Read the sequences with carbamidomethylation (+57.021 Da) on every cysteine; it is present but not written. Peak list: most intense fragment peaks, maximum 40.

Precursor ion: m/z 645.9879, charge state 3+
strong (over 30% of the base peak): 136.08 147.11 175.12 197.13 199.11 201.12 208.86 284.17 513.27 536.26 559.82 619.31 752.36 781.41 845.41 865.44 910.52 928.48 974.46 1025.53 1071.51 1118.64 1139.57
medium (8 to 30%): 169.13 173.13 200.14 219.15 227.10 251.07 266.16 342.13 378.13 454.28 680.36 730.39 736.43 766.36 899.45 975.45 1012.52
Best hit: VFKDFDIPEDFEGIHK, almost certain, 99%
Calculated monoisotopic mass: 1934.9414 Da
Share of listed intensity explained: 39%
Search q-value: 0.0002
Order taken from the database: V1-D6, F11-E12, G13-I14
Annotation: 147.11 [y1], 219.15 [a2], 284.17 [y2], 342.13 [int(PED)], 378.13 [int(DFD)], 454.28 [y4], 536.26 [y9 2+], 730.39 [y6], 752.36 [b6], 845.41 [y7], 865.44 [b7], 974.46 [y8], 1071.51 [y9]

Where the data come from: The sample was obtained from Pocillopora acuta. Sample details: material: whole larvae (pool of 10); time: planula larva. Protein cleavage by trypsin. Peptides were fragmented with HCD and the spectra were recorded on Q Exactive HF.